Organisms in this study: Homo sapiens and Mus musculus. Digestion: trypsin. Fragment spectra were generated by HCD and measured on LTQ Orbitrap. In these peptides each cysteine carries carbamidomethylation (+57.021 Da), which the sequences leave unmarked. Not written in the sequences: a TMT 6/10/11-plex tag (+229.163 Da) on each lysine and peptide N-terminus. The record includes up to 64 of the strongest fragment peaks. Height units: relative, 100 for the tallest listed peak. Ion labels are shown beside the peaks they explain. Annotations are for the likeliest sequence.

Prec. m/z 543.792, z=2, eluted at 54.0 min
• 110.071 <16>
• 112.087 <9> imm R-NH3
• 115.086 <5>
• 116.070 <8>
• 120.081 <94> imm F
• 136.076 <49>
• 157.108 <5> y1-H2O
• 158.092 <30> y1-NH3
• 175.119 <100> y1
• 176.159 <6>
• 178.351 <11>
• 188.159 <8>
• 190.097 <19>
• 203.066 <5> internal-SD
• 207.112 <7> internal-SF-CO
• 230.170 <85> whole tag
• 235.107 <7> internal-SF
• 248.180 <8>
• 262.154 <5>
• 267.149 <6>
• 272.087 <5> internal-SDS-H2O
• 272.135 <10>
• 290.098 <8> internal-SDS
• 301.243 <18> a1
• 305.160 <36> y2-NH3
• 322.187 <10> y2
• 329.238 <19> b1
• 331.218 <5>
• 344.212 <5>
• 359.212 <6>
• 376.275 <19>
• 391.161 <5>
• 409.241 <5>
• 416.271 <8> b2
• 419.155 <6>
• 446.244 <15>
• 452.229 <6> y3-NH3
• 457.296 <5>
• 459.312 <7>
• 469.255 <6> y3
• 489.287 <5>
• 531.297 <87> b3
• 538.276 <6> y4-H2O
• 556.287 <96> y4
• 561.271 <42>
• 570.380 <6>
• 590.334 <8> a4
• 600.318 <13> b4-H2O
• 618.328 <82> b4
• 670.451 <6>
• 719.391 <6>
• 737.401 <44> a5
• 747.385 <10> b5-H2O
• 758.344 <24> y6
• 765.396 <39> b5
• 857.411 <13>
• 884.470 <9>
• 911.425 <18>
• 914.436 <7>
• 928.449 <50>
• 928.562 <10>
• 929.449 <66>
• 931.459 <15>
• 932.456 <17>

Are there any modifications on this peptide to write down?
No reportable modification.

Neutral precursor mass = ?
In daltons, 1085.569, from (m/z − 1.00728) × 2.

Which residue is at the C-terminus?
R = arginine.

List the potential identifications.
VSDSFFR
Posterior probability: 0.99